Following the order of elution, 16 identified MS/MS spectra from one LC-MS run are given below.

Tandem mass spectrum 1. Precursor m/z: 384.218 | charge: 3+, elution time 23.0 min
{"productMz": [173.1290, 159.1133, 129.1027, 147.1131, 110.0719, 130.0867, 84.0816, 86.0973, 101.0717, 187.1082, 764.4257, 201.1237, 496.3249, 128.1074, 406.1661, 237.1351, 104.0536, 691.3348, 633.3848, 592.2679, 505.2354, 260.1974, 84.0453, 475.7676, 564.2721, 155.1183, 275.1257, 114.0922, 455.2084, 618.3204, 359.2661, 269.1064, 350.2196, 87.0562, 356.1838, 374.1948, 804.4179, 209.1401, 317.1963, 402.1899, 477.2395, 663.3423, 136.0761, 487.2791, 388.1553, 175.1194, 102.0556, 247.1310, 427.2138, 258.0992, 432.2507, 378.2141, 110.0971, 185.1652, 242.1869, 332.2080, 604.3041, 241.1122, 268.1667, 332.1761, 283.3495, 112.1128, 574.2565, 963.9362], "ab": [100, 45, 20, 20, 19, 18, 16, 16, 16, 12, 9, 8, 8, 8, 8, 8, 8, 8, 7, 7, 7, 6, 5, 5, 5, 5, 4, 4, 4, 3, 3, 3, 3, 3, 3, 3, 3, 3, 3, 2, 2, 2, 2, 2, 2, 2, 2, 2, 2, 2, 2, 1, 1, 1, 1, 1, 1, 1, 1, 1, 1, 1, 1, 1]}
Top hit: TVSVMHHVIK (prob. 0.99)
Bond coverage: 8 of 9
Peak identities:
84.0816: immonium K-NH3
86.0973: immonium L/I
104.0536: immonium M
110.0719: immonium H
129.1027: y1-H2O
130.0867: y1-NH3
147.1131: y1
159.1133: internal-VS-CO
173.1290: a2
187.1082: internal-VS
201.1237: b2
209.1401: internal-HV-CO
237.1351: internal-HV
241.1122: internal-MH-CO
242.1869: y2-H2O
247.1310: internal-HH-CO
260.1974: y2
269.1064: internal-MH
275.1257: internal-HH
317.1963: y5^2+
350.2196: internal-HVI
359.2661: y3
374.1948: internal-HHV
378.2141: precursor-H2O^3+
406.1661: internal-MHH
432.2507: y7^2+
455.2084: internal-SVMH
475.7676: y8^2+
487.2791: internal-HHVI
496.3249: y4
505.2354: internal-VMHH
633.3848: y5
764.4257: y6

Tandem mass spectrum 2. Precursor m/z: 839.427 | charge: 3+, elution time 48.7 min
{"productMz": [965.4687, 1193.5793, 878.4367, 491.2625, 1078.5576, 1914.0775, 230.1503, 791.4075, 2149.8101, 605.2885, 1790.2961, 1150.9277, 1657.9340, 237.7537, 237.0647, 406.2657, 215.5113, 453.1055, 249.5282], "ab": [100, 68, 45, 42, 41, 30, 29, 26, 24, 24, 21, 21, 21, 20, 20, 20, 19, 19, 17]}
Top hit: KTPVKEPNSENVDISSGSGVTGWK (prob. 0.90)
Bond coverage: 7 of 23
Species: Dicentrarchus labrax
Peak identities:
230.1503: b2
491.2625: y4
791.4075: y8
878.4367: y9
965.4687: y10
1078.5576: y11
1193.5793: y12

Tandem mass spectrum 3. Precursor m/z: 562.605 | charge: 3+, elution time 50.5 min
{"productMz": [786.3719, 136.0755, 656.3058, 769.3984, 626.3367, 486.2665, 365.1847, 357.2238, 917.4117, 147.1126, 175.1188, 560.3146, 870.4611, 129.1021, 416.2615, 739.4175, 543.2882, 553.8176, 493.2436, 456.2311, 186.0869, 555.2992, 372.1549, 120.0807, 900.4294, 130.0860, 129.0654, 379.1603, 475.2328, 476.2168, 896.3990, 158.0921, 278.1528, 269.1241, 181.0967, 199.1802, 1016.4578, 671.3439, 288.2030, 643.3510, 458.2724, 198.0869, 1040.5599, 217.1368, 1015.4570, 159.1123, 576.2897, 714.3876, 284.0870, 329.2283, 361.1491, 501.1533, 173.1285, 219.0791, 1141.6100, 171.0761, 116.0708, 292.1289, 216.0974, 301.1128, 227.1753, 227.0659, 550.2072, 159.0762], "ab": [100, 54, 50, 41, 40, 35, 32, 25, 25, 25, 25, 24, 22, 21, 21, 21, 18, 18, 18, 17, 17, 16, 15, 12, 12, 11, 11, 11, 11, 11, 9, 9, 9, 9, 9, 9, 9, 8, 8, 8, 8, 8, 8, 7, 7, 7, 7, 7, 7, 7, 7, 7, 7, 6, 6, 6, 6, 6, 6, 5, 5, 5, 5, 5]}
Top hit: RTVEGQDMLYQSMK (prob. 0.99)
Bond coverage: 11 of 13
Species: Dicentrarchus labrax
Peak identities:
129.1021: y1-H2O
130.0860: y1-NH3
136.0755: immonium Y
147.1126: y1
158.0921: internal-GQ-CO
186.0869: internal-GQ
198.0869: internal-QS-H2O
216.0974: internal-QS
219.0791: internal-SM
278.1528: y2
292.1289: internal-YQ
301.1128: internal-GQD
329.2283: a3
357.2238: b3
361.1491: internal-YQS-H2O
365.1847: y3
379.1603: internal-YQS
458.2724: a4
475.2328: y4-H2O
476.2168: y4-NH3
486.2665: b4
493.2436: y4
543.2882: b5
643.3510: a6
656.3058: y5
671.3439: b6
786.3719: b7
900.4294: y7
917.4117: b8
1015.4570: y8
1016.4578: y8 M+1

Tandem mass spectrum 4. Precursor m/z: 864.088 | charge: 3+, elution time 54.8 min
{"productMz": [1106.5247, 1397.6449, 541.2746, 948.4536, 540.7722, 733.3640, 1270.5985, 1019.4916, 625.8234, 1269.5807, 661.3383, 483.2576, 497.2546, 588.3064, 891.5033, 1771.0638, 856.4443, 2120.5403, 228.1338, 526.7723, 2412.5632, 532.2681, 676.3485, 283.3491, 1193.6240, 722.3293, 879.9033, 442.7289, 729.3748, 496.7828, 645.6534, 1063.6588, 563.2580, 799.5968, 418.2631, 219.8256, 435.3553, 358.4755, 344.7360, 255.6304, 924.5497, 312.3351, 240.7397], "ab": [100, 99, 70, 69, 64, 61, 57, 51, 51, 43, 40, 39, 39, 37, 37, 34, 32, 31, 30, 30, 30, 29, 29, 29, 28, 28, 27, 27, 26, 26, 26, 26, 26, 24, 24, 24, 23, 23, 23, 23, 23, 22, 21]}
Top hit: RILQAC[Carbamidomethyl]GGHSIGAYSASQGIEC[Carbamidomethyl]VR (prob. 0.99)
Bond coverage: 12 of 23
Peak identities:
497.2546: b9^2+
540.7722: b10^2+
541.2746: b10^2+ M+1
563.2580: y4
588.3064: b11-H2O^2+
625.8234: b12^2+
661.3383: b13^2+
676.3485: y5
733.3640: y6
856.4443: b8
948.4536: y8
1019.4916: y9
1106.5247: y10
1193.6240: b11
1269.5807: y11
1397.6449: y13

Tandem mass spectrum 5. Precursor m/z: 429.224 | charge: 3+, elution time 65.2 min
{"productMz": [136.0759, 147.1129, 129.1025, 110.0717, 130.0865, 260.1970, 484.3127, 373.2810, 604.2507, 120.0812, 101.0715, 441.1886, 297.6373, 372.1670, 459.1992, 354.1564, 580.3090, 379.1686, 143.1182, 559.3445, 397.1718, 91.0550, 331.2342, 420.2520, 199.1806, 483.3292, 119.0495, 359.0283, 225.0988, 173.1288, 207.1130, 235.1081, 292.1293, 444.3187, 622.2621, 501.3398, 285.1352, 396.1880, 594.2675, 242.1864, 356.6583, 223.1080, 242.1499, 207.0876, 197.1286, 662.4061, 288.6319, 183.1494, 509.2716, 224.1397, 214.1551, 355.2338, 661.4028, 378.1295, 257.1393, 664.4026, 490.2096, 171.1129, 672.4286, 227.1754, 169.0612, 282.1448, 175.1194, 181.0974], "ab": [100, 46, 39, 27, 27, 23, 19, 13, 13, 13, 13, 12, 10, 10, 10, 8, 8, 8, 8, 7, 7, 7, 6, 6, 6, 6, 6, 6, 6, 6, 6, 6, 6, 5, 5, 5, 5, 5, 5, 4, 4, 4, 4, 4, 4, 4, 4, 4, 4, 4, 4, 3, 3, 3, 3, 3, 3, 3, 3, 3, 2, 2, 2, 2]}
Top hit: SFHSYYQLLK (prob. 0.99)
Bond coverage: 8 of 9
Peak identities:
101.0715: immonium Q
110.0717: immonium H
120.0812: immonium F
129.1025: y1-H2O
130.0865: y1-NH3
136.0759: immonium Y
147.1129: y1
199.1806: internal-LL-CO
207.0876: internal-HS-H2O
207.1130: a2
214.1551: internal-QL-CO
225.0988: internal-HS
227.1754: internal-LL
235.1081: b2
242.1499: internal-QL
242.1864: y2-H2O
257.1393: internal-FH-CO
260.1970: y2
285.1352: internal-FH
292.1293: internal-YQ
354.1564: b3-H2O
355.2338: internal-QLL
372.1670: b3
373.2810: y3
441.1886: b4-H2O
459.1992: b4
483.3292: y4-H2O
484.3127: y4-NH3
501.3398: y4
594.2675: a5
604.2507: b5-H2O
622.2621: b5
664.4026: y5
Likely also present: QGLDLALK (2+, m/z 429.26): y3 331.2342, y4 444.3187, y5 559.3445, y6 672.4286

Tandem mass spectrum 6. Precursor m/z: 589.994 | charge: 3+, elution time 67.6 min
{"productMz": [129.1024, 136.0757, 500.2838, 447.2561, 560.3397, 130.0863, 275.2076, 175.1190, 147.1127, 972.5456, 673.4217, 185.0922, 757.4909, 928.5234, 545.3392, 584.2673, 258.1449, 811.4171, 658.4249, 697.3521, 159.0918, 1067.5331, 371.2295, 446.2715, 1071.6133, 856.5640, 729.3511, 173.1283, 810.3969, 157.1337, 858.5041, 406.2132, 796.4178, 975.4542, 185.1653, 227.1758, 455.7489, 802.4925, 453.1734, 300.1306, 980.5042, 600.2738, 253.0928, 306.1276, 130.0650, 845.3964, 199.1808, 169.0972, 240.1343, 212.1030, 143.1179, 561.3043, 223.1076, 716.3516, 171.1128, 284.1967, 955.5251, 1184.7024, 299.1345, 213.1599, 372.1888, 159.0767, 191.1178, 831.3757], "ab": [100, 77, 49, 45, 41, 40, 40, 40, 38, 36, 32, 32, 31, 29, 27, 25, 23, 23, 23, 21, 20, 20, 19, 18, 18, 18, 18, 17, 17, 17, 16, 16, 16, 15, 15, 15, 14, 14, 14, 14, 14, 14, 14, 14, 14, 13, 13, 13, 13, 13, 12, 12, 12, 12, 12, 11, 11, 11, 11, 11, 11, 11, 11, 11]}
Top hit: DPNSGILVNGQIIGDKK (prob. 0.99)
Bond coverage: 9 of 16
Peak identities:
129.1024: y1-H2O
130.0863: y1-NH3
147.1127: y1
185.0922: a2
240.1343: internal-SGI-H2O
258.1449: internal-SGI
275.2076: y2
284.1967: internal-GIL
299.1345: a3
300.1306: internal-NGQ
371.2295: internal-SGIL
372.1888: internal-NSGI
447.2561: y4
453.1734: b5-H2O
560.3397: y5
584.2673: b6
673.4217: y6
697.3521: b7
796.4178: b8
858.5041: y8
955.5251: y9-NH3
972.5456: y9
1071.6133: y10
1184.7024: y11
Likely also present: YSGLRPHVVVLVATVR (3+, m/z 589.35): y1 175.1190, y4 446.2715, y5 545.3392, y6 658.4249, y7 757.4909, b7 811.4171, y8 856.5640

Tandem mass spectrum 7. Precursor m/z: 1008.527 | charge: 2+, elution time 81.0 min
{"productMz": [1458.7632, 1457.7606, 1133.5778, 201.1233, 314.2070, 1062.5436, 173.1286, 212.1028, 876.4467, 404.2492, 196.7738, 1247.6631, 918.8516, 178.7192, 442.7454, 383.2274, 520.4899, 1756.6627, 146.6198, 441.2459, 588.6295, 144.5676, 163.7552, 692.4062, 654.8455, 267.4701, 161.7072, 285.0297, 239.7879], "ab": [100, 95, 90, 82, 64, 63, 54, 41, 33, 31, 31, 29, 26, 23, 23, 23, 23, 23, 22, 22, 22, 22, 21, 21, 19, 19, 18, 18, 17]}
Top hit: TVLMNPNIASVQTNEVGTK (prob. 0.90)
Bond coverage: 7 of 18
Species: Dicentrarchus labrax
Peak identities:
173.1286: a2
201.1233: b2
212.1028: internal-NP
314.2070: b3
404.2492: y4
876.4467: y8
1062.5436: y10
1133.5778: y11
1457.7606: y14
1458.7632: y14 M+1

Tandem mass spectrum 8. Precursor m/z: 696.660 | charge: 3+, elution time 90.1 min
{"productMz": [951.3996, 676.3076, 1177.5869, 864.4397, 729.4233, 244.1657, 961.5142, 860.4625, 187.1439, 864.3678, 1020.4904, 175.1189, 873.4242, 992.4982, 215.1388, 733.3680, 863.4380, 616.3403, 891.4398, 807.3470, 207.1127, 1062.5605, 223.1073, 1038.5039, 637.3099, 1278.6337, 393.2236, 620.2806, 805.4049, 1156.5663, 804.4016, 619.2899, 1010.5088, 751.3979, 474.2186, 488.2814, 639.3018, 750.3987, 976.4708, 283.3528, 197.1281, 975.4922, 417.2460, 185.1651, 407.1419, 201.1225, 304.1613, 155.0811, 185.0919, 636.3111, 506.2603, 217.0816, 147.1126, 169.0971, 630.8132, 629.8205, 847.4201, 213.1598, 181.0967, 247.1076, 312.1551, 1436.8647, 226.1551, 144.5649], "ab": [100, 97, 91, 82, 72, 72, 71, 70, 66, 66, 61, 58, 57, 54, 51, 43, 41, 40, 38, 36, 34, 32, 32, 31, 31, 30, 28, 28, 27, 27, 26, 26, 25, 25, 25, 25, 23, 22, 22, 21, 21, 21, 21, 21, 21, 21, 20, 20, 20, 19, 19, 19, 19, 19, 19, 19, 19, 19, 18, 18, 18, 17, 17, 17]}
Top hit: YYVHGIASFVSGMGC[Carbamidomethyl]NTPK (prob. 0.99)
Bond coverage: 12 of 18
Peak identities:
147.1126: y1
226.1551: y2-H2O
244.1657: y2
619.2899: y5
620.2806: b5
676.3076: y6
733.3680: b6
804.4016: b7
807.3470: y7
863.4380: a8
864.3678: y8
873.4242: b8-H2O
891.4398: b8
951.3996: y9
1010.5088: a9
1020.4904: b9-H2O
1038.5039: b9
Likely also present: ITDTTMLQAIER (2+, m/z 696.36): y1 175.1189, b2 215.1388, y2 304.1613, y3 417.2460, y4 488.2814, y5 616.3403, y6 729.4233, y7 860.4625, y8 961.5142, y9 1062.5605, y10 1177.5869, y11 1278.6337

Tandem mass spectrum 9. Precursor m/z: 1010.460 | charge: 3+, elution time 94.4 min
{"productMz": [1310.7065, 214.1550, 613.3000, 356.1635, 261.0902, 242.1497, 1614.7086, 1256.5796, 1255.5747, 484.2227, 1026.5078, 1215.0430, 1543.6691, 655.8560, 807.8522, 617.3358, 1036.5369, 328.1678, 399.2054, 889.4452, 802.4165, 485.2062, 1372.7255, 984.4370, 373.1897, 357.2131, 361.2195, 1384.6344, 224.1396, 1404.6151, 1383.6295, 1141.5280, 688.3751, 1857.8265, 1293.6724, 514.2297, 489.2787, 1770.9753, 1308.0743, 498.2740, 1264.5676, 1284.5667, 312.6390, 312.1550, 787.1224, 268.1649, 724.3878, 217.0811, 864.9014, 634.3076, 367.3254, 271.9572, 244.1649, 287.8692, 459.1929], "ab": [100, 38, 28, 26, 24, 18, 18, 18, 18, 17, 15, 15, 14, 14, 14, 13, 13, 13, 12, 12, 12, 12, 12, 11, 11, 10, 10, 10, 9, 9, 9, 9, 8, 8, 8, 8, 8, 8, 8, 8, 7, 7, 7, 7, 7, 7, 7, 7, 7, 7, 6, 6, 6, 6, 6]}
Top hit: QLMEVSEVEQELAC[Carbamidomethyl]QNDHSNAQQSVR (prob. 0.99)
Bond coverage: 16 of 25
Species: Dicentrarchus labrax
Peak identities:
214.1550: a2
217.0811: internal-SE
224.1396: b2-H2O
242.1497: b2
261.0902: internal-ME
356.1635: b3-NH3
361.2195: y3
373.1897: b3
484.2227: b4-H2O
485.2062: b4-NH3
489.2787: y4
617.3358: y5
688.3751: y6
802.4165: y7
807.8522: y14^2+
889.4452: y8
984.4370: y17-NH3^2+
1026.5078: y9
1141.5280: y10
1215.0430: y21^2+
1255.5747: y11
1256.5796: y11 M+1
1264.5676: y22^2+
1284.5667: b11-H2O
1383.6295: y12
1384.6344: y12 M+1
1543.6691: y13
1614.7086: y14

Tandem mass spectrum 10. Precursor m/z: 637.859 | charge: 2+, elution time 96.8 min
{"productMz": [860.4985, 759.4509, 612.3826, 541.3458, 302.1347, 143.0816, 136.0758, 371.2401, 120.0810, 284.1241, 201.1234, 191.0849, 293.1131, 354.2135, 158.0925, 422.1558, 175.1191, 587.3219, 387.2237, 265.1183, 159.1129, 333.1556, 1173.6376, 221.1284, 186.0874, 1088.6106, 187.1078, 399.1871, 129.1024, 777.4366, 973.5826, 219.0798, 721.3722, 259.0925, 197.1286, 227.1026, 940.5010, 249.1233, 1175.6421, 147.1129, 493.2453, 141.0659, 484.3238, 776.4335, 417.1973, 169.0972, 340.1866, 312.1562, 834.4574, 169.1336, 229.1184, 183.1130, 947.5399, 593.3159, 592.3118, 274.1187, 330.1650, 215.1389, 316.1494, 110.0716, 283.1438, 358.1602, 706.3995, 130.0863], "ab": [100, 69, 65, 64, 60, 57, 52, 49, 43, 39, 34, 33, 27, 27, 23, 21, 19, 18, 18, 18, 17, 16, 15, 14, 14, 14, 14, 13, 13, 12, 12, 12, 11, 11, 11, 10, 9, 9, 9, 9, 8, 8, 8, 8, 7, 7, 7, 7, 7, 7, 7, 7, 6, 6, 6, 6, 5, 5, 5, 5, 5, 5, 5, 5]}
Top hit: VSDITFAGIPVR (prob. 0.99)
Bond coverage: 10 of 11
Species: Dicentrarchus labrax
Peak identities:
120.0810: immonium F
158.0925: y1-NH3
159.1129: a2
169.0972: b2-H2O
169.1336: internal-PV-CO
175.1191: y1
187.1078: b2
197.1286: internal-PV
201.1234: internal-DI-CO
215.1389: internal-IT
221.1284: internal-TF-CO
229.1184: internal-DI
249.1233: internal-TF
284.1241: b3-H2O
302.1347: b3
312.1562: internal-DIT-H2O
316.1494: internal-SDI
330.1650: internal-DIT
354.2135: y3-NH3
371.2401: y3
417.1973: internal-SDIT
484.3238: y4
541.3458: y5
612.3826: y6
759.4509: y7
860.4985: y8
973.5826: y9
1088.6106: y10
1175.6421: y11
Likely also present: NAFYAIVC[Carbamidomethyl]SVK (2+, m/z 636.33): y1 147.1129, b2 186.0874, b3 333.1556, y4 493.2453, y5 592.3118, y7 776.4335

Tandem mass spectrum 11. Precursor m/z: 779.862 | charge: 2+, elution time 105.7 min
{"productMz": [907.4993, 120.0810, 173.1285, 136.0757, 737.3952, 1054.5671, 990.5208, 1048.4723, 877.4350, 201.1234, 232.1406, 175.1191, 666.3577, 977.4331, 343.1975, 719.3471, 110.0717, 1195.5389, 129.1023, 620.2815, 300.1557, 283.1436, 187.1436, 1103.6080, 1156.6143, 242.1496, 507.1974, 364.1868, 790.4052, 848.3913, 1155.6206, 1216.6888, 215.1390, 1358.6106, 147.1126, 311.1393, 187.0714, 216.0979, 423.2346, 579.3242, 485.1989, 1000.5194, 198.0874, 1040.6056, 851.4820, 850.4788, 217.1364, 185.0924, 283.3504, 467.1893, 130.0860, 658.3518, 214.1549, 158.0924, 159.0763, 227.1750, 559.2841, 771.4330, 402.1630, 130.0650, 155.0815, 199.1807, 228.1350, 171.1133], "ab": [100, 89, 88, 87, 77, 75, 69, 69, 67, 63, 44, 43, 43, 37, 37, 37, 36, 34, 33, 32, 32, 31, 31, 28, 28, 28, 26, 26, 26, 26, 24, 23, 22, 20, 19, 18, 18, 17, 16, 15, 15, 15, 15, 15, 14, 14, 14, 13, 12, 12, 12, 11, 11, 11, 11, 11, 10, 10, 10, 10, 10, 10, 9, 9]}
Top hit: TVYFAEEVLC[Carbamidomethyl]DGR (prob. 0.99)
Bond coverage: 10 of 12
Species: Dicentrarchus labrax
Peak identities:
120.0810: immonium F
136.0757: immonium Y
158.0924: y1-NH3
173.1285: a2
175.1191: y1
201.1234: b2
232.1406: y2
364.1868: b3
507.1974: y4
620.2815: y5
719.3471: y6
848.3913: y7
977.4331: y8
1048.4723: y9
1195.5389: y10
1358.6106: y11
Likely also present: ANATEYGLASGVFTR (2+, m/z 778.89): y3 423.2346, y5 579.3242, y6 666.3577, y7 737.3952, y8 850.4788, y9 907.4993

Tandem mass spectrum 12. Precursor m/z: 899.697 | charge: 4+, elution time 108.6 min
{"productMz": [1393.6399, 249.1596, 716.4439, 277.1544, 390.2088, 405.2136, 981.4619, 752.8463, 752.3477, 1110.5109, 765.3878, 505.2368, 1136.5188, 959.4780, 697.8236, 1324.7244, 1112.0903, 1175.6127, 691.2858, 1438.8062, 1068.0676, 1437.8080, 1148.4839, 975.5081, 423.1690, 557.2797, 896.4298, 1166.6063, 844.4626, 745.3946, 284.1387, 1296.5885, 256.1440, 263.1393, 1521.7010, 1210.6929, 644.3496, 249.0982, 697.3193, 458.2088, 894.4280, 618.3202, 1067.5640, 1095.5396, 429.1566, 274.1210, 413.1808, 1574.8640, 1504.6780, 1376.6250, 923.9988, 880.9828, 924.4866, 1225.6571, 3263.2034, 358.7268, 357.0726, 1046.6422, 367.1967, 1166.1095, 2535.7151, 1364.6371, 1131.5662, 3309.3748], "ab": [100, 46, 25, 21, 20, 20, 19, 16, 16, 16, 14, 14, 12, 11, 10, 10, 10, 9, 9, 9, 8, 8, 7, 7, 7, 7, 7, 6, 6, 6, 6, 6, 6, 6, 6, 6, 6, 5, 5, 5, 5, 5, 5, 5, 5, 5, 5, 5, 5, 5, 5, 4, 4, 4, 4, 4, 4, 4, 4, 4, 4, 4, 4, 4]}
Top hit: VYC[Carbamidomethyl]GPNPSC[Carbamidomethyl]LVQSSSLSNAHIDYTTKPAIIFR (prob. 0.90)
Bond coverage: 12 of 31
Species: Dicentrarchus labrax
Peak identities:
263.1393: b2
358.7268: y6^2+
423.1690: b3
691.2858: b6
716.4439: y6
923.9988: y16^2+
1046.6422: y9
1067.5640: y19^2+
1068.0676: y19^2+ M+1
1136.5188: b21^2+
1148.4839: b10
1166.1095: y21-H2O^2+
1166.6063: y21-NH3^2+
1324.7244: y11
1376.6250: b25^2+
1437.8080: y12
1438.8062: y12 M+1
1574.8640: y13

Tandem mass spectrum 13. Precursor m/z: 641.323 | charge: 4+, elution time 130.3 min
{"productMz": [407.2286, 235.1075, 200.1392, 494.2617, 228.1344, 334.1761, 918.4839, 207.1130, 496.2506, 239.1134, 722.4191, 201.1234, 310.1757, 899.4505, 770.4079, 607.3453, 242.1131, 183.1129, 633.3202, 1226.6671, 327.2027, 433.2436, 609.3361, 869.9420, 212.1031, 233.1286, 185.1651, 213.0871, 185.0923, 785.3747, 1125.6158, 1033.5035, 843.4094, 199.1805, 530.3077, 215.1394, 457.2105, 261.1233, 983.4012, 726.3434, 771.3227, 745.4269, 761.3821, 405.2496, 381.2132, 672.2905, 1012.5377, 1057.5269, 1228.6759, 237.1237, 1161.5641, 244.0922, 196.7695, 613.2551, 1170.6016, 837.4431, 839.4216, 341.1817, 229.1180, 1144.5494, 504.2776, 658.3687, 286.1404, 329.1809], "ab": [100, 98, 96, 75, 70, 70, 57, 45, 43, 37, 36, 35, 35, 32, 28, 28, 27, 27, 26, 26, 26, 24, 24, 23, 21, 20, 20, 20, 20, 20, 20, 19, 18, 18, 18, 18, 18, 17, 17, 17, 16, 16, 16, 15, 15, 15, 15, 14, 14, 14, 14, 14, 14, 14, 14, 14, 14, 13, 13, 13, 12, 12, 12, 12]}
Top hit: YAVVQTYGDTTHTLIEYLSPYK (prob. 0.99)
Bond coverage: 12 of 21
Species: Dicentrarchus labrax
Peak identities:
207.1130: a2
235.1075: b2
310.1757: y2
327.2027: internal-VVQ
329.1809: internal-VQT
334.1761: b3
405.2496: a4
407.2286: y3
433.2436: b4
494.2617: y4
607.3453: y5
770.4079: y6
899.4505: y7
1012.5377: y8
1125.6158: y9
1226.6671: y10

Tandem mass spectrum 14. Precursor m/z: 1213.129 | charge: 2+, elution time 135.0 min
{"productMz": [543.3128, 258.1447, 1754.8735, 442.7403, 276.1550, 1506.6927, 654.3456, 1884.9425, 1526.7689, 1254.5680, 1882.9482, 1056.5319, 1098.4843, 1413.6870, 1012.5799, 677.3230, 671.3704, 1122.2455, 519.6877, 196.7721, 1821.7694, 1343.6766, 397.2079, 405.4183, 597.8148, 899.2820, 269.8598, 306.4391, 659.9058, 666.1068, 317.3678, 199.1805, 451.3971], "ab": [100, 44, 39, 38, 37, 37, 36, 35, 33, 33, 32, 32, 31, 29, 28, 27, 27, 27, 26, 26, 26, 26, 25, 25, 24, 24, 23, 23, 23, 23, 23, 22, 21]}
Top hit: LLDTSIEFHELDLLDQPGLEK (prob. 0.90)
Bond coverage: 6 of 20
Species: Dicentrarchus labrax
Peak identities:
199.1805: a2
258.1447: y2-H2O
276.1550: y2
397.2079: internal-PGLE
543.3128: y5
654.3456: y6-NH3
671.3704: y6
1056.5319: b9
1413.6870: b12
1526.7689: b13
1754.8735: b15
1882.9482: b16

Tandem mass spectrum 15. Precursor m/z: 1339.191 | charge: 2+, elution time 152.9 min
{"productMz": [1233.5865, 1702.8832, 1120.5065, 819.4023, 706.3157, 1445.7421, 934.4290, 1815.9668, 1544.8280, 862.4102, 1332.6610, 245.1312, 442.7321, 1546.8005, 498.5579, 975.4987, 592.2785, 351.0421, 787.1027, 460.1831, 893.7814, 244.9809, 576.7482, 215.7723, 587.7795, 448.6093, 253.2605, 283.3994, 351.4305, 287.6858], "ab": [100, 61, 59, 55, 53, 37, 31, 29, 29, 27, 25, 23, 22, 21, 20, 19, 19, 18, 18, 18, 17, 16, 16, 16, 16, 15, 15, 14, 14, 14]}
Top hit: LMAQEFAALGTVLVLWDINQEGMK (prob. 0.99)
Bond coverage: 12 of 23
Species: Dicentrarchus labrax
Peak identities:
245.1312: b2
460.1831: internal-MAQE
592.2785: y5
706.3157: y6
819.4023: y7
862.4102: b8
934.4290: y8
975.4987: b9
1120.5065: y9
1233.5865: y10
1332.6610: y11
1445.7421: y12
1544.8280: y13
1702.8832: y15
1815.9668: y16

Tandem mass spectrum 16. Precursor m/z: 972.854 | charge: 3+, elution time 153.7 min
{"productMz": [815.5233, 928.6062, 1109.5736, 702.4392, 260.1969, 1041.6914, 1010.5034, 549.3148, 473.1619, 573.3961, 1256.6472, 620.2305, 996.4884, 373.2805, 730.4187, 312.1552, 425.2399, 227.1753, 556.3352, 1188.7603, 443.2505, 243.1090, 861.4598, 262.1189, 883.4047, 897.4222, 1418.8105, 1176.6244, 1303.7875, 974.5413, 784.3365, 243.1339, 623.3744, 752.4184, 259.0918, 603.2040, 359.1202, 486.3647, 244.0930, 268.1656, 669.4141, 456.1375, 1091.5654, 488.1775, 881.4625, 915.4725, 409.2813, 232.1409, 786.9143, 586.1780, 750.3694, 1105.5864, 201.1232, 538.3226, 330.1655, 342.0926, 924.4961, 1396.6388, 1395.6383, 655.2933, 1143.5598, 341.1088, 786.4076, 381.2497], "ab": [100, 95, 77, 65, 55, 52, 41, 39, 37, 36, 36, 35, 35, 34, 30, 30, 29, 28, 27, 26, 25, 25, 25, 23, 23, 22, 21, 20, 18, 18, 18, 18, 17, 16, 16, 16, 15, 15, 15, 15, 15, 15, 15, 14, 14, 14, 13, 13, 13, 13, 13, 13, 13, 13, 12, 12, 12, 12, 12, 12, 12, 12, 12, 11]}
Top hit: IIGPLEEEEVFNQDDFLLLESIILK (prob. 0.99)
Bond coverage: 19 of 24
Species: Dicentrarchus labrax
Peak identities:
201.1232: internal-SI
227.1753: b2
243.1090: internal-NQ
243.1339: internal-LE
244.0930: internal-QD
259.0918: internal-EE
260.1969: y2
262.1189: internal-FN
268.1656: internal-IGP
312.1552: internal-LES-H2O
330.1655: internal-LES
359.1202: internal-QDD
373.2805: y3
381.2497: b4
443.2505: internal-LLES
473.1619: internal-NQDD
486.3647: y4
573.3961: y5
623.3744: b6
702.4392: y6
752.4184: b7
815.5233: y7
881.4625: b8
928.6062: y8
1010.5034: b9
1041.6914: y9
1091.5654: b10-H2O
1109.5736: b10
1188.7603: y10
1256.6472: b11
1303.7875: y11
1418.8105: y12

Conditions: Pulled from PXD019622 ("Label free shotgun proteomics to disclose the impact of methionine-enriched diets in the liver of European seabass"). Taxon: Dicentrarchus labrax. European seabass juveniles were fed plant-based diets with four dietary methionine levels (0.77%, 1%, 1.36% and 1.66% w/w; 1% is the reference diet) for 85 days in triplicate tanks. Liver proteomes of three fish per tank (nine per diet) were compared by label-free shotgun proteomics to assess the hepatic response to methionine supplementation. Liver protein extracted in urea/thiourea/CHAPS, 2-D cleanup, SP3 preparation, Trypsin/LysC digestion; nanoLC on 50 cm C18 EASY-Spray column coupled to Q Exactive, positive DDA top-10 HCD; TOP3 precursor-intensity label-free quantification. Sample conditions: material: liver; time: 85 days of feeding. Proteins were cut into peptides with trypsin. Spectrometer: Q Exactive.